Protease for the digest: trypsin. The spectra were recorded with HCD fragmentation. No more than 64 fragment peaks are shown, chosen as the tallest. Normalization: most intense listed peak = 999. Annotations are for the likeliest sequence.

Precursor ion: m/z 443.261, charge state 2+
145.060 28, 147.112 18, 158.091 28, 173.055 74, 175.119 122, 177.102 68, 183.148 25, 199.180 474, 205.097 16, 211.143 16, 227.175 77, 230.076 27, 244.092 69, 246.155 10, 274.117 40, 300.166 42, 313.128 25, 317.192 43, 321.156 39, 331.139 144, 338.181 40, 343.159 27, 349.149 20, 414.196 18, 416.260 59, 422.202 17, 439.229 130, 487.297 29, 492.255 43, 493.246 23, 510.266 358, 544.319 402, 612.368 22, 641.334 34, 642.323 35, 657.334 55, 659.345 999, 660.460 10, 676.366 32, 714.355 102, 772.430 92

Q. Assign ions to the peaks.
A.
m/z 659.345: y7
m/z 199.180: a2
m/z 544.319: y6
m/z 175.119: y1
m/z 772.430: y8
m/z 227.175: b2
m/z 173.055: internal DG
m/z 244.092: internal DGA
m/z 416.260: y4
m/z 317.192: y3
m/z 300.166: y3-NH3
m/z 642.323: y7-NH3
m/z 641.334: y7-H2O
m/z 487.297: y5
m/z 158.091: y1-NH3
m/z 145.060: internal DG-CO
m/z 343.159: internal DGAV
m/z 246.155: y2

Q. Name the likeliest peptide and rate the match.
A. LIDGAVAAR
Assignment confidence: very high

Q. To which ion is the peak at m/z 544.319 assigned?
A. You are looking at y6 at m/z 544.319, which corresponds to the last 6 residues (GAVAAR), charge 1+.